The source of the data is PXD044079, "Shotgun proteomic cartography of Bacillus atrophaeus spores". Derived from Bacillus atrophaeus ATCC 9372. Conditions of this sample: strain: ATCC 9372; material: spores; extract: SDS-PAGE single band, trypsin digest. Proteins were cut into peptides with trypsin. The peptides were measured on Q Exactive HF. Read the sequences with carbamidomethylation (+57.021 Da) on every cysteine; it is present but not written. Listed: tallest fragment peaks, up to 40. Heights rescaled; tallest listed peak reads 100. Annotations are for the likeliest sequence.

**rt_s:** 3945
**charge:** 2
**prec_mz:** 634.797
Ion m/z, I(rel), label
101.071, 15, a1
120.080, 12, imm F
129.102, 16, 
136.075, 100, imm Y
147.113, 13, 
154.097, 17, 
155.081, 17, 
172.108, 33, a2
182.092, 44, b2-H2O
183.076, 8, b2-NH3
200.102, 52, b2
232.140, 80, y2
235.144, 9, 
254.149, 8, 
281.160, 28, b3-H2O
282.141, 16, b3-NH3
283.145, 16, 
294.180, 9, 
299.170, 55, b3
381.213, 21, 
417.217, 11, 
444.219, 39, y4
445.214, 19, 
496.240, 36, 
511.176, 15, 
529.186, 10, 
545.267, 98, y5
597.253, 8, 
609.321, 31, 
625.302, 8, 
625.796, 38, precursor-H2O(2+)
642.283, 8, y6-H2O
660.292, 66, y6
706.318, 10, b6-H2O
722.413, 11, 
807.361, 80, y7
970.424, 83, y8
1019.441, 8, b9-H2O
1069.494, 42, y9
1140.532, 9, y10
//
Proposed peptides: {"QAVYFDTPDGR": 0.99}
Modifications: none; Intensity explained: 77%; Cleavages seen: 8 of 10; Order taken from the database: P8-D9, G10-R11